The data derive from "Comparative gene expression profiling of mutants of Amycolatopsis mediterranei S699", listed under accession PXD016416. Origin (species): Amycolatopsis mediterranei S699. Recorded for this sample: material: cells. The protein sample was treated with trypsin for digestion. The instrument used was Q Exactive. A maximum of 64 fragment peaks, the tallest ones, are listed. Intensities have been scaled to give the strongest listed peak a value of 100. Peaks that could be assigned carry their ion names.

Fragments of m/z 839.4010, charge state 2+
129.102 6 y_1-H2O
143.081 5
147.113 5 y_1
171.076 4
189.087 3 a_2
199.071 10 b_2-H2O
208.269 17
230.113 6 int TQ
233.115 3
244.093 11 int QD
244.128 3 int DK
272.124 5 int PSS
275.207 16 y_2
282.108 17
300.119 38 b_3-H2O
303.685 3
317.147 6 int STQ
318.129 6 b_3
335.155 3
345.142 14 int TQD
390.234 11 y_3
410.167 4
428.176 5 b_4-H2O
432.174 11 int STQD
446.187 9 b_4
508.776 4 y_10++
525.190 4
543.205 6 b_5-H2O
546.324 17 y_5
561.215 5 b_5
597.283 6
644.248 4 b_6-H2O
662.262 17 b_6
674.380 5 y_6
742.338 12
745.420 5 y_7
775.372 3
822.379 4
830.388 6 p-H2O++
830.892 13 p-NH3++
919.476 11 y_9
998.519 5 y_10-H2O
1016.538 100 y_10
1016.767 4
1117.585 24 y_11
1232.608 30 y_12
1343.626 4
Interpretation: [+42.0106]-SSTQDTPSSAQGVDKK
Probability correct: 0.99
Mods: acetylation on the N-terminus
Chemical formula: C67H112N20O30
Precursor mass error: +1.3 ppm
Backbone bonds with an ion: 11 of 15
Source protein: Catalase-peroxidase (katG, A0A9R0NXZ1)
Residues: 2-17
Organism: Amycolatopsis mediterranei